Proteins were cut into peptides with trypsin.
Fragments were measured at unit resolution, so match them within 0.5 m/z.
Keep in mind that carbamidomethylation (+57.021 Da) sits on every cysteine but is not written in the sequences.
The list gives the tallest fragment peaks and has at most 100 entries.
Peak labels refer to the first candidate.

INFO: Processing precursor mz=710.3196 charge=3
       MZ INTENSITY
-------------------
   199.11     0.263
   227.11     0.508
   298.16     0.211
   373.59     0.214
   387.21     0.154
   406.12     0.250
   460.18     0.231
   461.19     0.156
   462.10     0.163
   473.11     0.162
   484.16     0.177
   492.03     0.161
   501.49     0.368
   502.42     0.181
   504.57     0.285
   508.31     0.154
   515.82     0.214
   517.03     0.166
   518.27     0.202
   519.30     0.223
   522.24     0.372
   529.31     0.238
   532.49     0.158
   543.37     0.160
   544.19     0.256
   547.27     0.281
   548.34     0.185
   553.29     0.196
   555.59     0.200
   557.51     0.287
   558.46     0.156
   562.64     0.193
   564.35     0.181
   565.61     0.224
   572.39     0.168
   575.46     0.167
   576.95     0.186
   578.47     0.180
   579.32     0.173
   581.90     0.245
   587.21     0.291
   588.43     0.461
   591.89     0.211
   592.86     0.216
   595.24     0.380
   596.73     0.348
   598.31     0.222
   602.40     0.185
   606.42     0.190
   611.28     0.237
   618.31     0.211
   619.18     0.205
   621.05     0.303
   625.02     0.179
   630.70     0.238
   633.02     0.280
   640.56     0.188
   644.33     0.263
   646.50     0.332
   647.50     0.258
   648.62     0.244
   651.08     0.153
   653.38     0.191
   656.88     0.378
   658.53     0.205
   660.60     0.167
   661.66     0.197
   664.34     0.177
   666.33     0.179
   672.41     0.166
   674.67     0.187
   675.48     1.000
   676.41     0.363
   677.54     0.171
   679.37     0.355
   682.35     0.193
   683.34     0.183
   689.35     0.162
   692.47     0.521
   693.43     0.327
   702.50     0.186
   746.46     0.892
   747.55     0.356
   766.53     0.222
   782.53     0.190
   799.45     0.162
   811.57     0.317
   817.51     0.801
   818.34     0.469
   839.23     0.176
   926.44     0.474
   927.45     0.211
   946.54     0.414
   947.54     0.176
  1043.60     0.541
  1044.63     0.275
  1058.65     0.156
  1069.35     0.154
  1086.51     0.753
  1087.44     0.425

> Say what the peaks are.
298.16 b5 2+ | 501.49 y4 | 508.31 b4 | 522.24 y10 2+ | 588.43 y5 | 595.24 b5 | 602.40 y11 2+ | 656.88 b11 2+ | 664.34 b6-H2O | 675.48 y6 | 676.41 y6 isotope | 682.35 b6 | 692.47 b12 2+ | 746.46 y7 | 747.55 y7 isotope | 811.57 y15 2+ | 817.51 y8 | 818.34 y8 isotope | 926.44 b8 | 927.45 b8 isotope | 946.54 y9 | 947.54 y9 isotope | 1043.60 y10 | 1044.63 y10 isotope | 1086.51 b9 | 1087.44 b9 isotope

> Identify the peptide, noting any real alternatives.
KSYESSEDCPEAASSPTRK (99%)

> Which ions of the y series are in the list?
y4, y5, y6, y7, y8, y9, y10, y11 and y15.

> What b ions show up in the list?
b4, b5, b6, b8, b9, b11 and b12.